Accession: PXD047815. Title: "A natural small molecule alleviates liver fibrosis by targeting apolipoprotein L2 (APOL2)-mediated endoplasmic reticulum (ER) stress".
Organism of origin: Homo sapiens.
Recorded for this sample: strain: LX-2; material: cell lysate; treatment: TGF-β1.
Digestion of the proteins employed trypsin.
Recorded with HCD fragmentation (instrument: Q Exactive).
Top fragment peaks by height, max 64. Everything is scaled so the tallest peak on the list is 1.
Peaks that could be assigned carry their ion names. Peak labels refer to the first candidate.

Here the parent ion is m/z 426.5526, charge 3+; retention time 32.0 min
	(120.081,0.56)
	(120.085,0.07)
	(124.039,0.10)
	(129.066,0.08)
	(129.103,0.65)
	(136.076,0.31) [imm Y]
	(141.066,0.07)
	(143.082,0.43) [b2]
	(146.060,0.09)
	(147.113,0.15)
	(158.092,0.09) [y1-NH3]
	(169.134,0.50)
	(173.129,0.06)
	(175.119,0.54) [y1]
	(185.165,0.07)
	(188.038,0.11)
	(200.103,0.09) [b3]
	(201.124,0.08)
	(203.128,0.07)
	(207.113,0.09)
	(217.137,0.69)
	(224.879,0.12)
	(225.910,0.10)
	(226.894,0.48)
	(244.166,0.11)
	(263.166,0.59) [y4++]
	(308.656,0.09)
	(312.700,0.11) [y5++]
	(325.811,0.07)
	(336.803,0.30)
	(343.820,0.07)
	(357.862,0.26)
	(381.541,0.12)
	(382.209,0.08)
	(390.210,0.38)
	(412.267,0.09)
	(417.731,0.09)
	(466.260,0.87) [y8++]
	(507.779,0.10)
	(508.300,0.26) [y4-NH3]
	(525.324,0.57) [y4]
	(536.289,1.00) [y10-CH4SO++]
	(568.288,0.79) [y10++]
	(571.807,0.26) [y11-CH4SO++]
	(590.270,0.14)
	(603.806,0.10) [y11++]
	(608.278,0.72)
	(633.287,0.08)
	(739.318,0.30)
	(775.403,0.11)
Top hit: AAGM[Oxidation]GSYVPPRR
Confidence: firm, 99%
Modifications: oxidation on M4; Formula: C54H88N18O16S; Theoretical neutral mass: 1276.6346 Da; Explained intensity: 45%; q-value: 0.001; Protein's organism: Homo sapiens; Order not fixed by the main ion series: G5-Y7, P9-R11